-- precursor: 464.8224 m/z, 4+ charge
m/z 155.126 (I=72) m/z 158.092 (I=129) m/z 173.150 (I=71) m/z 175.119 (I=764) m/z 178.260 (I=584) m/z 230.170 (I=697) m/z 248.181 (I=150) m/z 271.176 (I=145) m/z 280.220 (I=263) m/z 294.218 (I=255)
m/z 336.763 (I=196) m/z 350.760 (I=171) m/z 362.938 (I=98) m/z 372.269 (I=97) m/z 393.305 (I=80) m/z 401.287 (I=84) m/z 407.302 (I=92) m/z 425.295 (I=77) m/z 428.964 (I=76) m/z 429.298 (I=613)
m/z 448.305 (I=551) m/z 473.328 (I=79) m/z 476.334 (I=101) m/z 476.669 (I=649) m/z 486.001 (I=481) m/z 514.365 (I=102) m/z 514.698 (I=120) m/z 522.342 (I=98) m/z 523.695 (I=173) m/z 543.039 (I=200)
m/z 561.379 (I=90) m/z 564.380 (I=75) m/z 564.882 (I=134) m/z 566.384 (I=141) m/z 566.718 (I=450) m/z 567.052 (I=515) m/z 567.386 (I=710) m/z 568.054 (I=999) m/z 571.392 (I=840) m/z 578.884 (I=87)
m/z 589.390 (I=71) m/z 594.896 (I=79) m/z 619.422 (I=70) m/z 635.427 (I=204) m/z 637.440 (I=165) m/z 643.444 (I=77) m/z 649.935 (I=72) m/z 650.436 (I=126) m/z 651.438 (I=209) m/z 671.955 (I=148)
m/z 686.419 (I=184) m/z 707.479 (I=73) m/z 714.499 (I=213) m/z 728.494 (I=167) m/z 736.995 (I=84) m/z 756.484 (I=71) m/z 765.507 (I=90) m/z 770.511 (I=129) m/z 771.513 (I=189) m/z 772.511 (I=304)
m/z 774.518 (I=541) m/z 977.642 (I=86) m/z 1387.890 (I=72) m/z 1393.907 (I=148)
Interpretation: (tmt)-K(tmt)LIK(tmt)DGLIIR (prob. 99%)
Monoisotopic mass: 1855.2591 Da
Precursor error: +0.7 ppm
Matched intensity: 40%
Precursor neutral mass: 1855.260 Da
Residues whose order the peaks leave open: none
Explained peaks:
m/z 155.126 (I=72)(?) m/z 158.092 (I=129)(y1-NH3) m/z 173.150 (I=71)(?) m/z 175.119 (I=764)(y1) m/z 178.260 (I=584)(?) m/z 230.170 (I=697)(cleaved tag) m/z 248.181 (I=150)(?) m/z 271.176 (I=145)(y2-NH3) m/z 280.220 (I=263)(?) m/z 294.218 (I=255)(b1++)
m/z 336.763 (I=196)(?) m/z 350.760 (I=171)(b2++) m/z 362.938 (I=98)(?) m/z 372.269 (I=97)(?) m/z 393.305 (I=80)(?) m/z 401.287 (I=84)(y3) m/z 407.302 (I=92)(b3++) m/z 425.295 (I=77)(?) m/z 428.964 (I=76)(?) m/z 429.298 (I=613)(b5+++)
m/z 448.305 (I=551)(b6+++) m/z 473.328 (I=79)(?) m/z 476.334 (I=101)(?) m/z 476.669 (I=649)(?) m/z 486.001 (I=481)(b7+++) m/z 514.365 (I=102)(?) m/z 514.698 (I=120)(?) m/z 522.342 (I=98)(y7++) m/z 523.695 (I=173)(b8+++) m/z 543.039 (I=200)(?)
m/z 561.379 (I=90)(?) m/z 564.380 (I=75)(?) m/z 564.882 (I=134)(?) m/z 566.384 (I=141)(?) m/z 566.718 (I=450)(?) m/z 567.052 (I=515)(?) m/z 567.386 (I=710)(?) m/z 568.054 (I=999)(?) m/z 571.392 (I=840)(y5) m/z 578.884 (I=87)(y8++)
m/z 589.390 (I=71)(?) m/z 594.896 (I=79)(?) m/z 619.422 (I=70)(?) m/z 635.427 (I=204)(y9++) m/z 637.440 (I=165)(?) m/z 643.444 (I=77)(b5++) m/z 649.935 (I=72)(?) m/z 650.436 (I=126)(?) m/z 651.438 (I=209)(?) m/z 671.955 (I=148)(b6++)
m/z 686.419 (I=184)(y6) m/z 707.479 (I=73)(?) m/z 714.499 (I=213)(?) m/z 728.494 (I=167)(b7++) m/z 736.995 (I=84)(?) m/z 756.484 (I=71)(?) m/z 765.507 (I=90)(?) m/z 770.511 (I=129)(?) m/z 771.513 (I=189)(?) m/z 772.511 (I=304)(?)
m/z 774.518 (I=541)(?) m/z 977.642 (I=86)(?) m/z 1387.890 (I=72)(?) m/z 1393.907 (I=148)(?)

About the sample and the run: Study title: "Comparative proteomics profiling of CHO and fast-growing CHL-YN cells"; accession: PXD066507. In terms of species, the sample is from Cricetulus griseus. The sample: tmt channels: CHO-K1-IgG cells, CHL-YN-IgG cells, lung tissue (triplicates); fraction: 23. For digestion, trypsin was used. The measurements used Orbitrap Fusion Lumos as the mass spectrometer and HCD for fragmentation.